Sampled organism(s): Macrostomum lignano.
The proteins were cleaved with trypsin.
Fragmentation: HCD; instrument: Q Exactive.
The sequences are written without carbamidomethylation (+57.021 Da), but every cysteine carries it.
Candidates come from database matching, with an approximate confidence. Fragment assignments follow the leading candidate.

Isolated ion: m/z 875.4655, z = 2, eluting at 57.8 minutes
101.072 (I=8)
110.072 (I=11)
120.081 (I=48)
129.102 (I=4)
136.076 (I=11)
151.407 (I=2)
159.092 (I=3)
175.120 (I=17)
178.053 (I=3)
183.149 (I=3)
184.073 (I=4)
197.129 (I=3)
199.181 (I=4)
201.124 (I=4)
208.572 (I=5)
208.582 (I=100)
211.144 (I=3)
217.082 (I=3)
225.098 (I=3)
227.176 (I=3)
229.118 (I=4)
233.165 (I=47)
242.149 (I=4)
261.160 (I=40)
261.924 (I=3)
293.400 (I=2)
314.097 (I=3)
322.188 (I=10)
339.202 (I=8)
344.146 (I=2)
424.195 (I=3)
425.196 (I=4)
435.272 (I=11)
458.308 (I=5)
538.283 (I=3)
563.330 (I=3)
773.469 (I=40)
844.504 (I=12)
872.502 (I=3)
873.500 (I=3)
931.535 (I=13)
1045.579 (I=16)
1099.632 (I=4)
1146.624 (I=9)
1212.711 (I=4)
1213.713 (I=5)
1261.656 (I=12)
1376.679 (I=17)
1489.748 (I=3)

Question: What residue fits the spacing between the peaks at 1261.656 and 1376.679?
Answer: Gap of 115.023 observed, consistent with residue mass 115.027 for aspartate (D).

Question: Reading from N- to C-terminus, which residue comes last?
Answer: Residue: arginine (R).

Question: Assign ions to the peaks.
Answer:
* 175.120 = y1 +R
* 322.188 = y2 +F
* 435.272 = y3 +I
* 563.330 = y4 +Q
* 773.469 = y6 +PI
* 844.504 = y7 +A
* 931.535 = y8 +S
* 1045.579 = y9 +N
* 1146.624 = y10 +T
* 1261.656 = y11 +D
* 1376.679 = y12 +D
* 261.160 = b2 +FL
* 233.165 = a2
* 183.149 = int PI-28
* 199.181 = int LL-28
* 201.124 = int LD-28
* 211.144 = int PI
* 217.082 = int DT
* 227.176 = int LL
* 229.118 = int LD
* 242.149 = int IQ
* 339.202 = int PIQ
* 344.146 = int LDD
* 101.072 = immonium Q
* 120.081 = immonium F

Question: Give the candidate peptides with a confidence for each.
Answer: FLLDDTNSAPIQIFR
Posterior probability: 99%